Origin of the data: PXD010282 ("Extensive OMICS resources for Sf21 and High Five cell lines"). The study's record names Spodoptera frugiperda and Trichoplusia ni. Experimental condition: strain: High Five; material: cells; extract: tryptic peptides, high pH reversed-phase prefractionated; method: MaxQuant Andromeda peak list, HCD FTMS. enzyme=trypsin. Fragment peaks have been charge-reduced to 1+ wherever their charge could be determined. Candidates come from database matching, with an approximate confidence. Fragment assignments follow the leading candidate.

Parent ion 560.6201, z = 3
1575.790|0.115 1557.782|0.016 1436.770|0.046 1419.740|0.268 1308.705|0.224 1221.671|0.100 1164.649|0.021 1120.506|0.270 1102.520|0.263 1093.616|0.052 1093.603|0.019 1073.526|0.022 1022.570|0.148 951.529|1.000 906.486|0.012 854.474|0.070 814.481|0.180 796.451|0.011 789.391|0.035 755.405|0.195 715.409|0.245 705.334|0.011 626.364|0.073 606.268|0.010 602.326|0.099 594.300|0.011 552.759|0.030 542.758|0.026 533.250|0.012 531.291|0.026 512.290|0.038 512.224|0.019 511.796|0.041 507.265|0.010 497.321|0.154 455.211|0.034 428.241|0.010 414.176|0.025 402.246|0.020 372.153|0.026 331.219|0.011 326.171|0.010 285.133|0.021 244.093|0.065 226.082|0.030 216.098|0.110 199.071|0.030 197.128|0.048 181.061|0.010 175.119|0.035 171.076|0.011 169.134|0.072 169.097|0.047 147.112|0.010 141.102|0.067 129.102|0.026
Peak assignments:
- y1, 175.119
- y3, 402.246
- y4, 531.291
- y5, 602.326
- y6, 715.409
- y7, 814.481
- y8, 951.529
- y9, 1022.570
- y9^2, 511.796
- y10, 1093.616
- y11, 1164.649
- y12, 1221.671
- y13, 1308.705
- y14, 1436.770
- b2, 244.093
- b3, 372.153
- y14-NH3, 1419.740
- b2-H2O, 226.082
- a2, 216.098
ID: NEQSGAAAHVLAENIR 99%
Formula: C69H114N24O25; Precursor mass error: -0.1 ppm; Bond coverage: 13 of 15; Stretches of unproven order: N1-E2, N14-I15